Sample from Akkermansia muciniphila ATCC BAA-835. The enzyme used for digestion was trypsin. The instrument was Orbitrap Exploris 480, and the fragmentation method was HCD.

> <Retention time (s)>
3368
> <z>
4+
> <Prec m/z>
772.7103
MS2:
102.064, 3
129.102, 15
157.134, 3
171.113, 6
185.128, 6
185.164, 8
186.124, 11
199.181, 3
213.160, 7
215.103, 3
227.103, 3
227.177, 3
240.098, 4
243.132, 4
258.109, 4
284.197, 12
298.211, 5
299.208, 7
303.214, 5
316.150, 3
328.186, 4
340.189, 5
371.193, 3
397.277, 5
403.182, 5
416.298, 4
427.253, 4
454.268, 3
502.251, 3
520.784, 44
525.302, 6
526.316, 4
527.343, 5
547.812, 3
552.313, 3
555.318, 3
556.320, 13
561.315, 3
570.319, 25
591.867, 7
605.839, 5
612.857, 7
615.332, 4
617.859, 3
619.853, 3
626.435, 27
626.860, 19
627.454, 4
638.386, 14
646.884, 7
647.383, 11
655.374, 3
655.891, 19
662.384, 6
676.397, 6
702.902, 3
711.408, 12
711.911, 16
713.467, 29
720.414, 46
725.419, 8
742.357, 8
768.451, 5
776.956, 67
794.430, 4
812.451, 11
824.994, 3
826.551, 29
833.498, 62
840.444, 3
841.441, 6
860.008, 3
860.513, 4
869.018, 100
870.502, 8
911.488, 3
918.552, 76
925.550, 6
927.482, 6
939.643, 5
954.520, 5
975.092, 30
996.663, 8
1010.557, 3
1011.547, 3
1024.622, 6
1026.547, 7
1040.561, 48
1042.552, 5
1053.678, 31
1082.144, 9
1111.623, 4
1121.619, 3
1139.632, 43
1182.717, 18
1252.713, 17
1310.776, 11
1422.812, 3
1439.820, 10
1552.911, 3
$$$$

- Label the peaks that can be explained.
  y2 +RK	303.214
y3 +L	416.298
y5 +PI	626.435
y6 +S	713.467
y7 +L	826.551
y8 +I	939.643
y9 +G	996.663
y10 +G	1053.678
y10++	527.343
y11 +E	1182.717
y11++	591.867
y12 +Q	1310.776
y12++	655.891
y13 +E	1439.820
y13++	720.414
y14 +L	1552.911
y14++	776.956
y15++ +L	833.498
y16++ +A	869.018
y17++ +V	918.552
y18++ +L	975.092
y19++ +V	1024.622
y20++ +D	1082.144
b2 +LG	171.113
b3 +K	299.208
b5 +PE	525.302
b6 +I	638.386
b7 +S	725.419
b8 +S	812.451
b10 +LD	1040.561
b10++	520.784
b11 +V	1139.632
b11++	570.319
b12 +L	1252.713
b12++	626.860
b13++ +V	676.397
b14 +A	1422.812
b14++	711.911
b15++ +L	768.451
b16++ +L	824.994
y1-H2O	129.102
y12-H2O++	646.884
y12-NH3++	647.383
y13-H2O++	711.408
y16-H2O++	860.008
b9-H2O++	454.268
b11-H2O	1121.619
b11-H2O++	561.315
b12-H2O++	617.859
b14-H2O++	702.902
internal AL-CO	157.134
internal AL	185.128
internal VL-CO	185.164
internal GK	186.124
internal LL-CO	199.181
internal VL	213.160
internal DV	215.103
internal PE	227.103
internal LL	227.177
internal EQ-H2O	240.098
internal EI	243.132
internal EQ	258.109
internal LVA	284.197
internal ALL	298.211
internal SLD	316.150
internal LDV	328.186
internal PEI	340.189
internal LEQ	371.193
internal SSLD	403.182
internal DVLV	427.253
y16-H2O++ 13C	860.513

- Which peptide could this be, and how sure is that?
  LGKPEISSLDVLVALLEQEGGILSPILRK, probability 0.99

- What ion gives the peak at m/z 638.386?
  mz=638.386; ion=b6; description=the first 6 residues (LGKPEI), charge 1+

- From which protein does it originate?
  Chaperone protein ClpB (clpB, B2UQD4), residues 23 to 51.

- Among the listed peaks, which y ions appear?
  y2, y3, y5, y6, y7, y8, y9, y10, y11, y12, y13, y14, y15, y16, y17, y18, y19 and y20.

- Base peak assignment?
  The m/z 869.018 peak is y16++, meaning the last 16 residues (ALLEQEGGILSPILRK), charge 2+.